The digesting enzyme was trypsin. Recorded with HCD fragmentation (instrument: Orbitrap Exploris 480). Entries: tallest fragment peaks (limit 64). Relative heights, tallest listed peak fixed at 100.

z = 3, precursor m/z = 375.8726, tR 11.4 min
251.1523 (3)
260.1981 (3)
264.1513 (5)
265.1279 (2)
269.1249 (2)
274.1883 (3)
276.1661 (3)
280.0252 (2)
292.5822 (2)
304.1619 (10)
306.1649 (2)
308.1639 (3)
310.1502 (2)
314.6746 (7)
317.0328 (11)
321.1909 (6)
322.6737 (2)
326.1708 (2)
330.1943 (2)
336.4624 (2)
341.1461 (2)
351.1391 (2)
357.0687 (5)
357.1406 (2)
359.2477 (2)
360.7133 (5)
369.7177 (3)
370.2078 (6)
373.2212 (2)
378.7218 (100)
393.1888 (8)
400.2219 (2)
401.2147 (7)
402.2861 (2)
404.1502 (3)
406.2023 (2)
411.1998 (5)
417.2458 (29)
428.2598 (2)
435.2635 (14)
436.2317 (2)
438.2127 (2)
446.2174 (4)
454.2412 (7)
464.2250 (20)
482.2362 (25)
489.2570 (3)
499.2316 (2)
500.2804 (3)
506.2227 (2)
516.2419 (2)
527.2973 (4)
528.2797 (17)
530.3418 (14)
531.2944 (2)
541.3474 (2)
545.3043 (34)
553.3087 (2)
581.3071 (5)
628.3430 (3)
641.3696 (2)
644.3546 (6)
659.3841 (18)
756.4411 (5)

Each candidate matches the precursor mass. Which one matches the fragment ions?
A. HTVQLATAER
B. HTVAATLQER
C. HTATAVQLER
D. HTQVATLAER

Choose C, HTATAVQLER. Per candidate, the matched b and y ions number 1 for A, 3 for B, 7 for C and 1 for D.

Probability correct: 0.99
Annotated peaks:
mz,ion
264.15,y(4)-H2O²⁺
304.16,y(2)
310.15,b(3)
393.19,b(4)-H2O
400.22,y(3)-NH3
411.20,b(4)
417.25,y(3)
454.24,a(5)
464.23,b(5)-H2O
482.24,b(5)
527.30,y(4)-H2O
528.28,y(4)-NH3
545.30,y(4)
553.31,a(6)
581.31,b(6)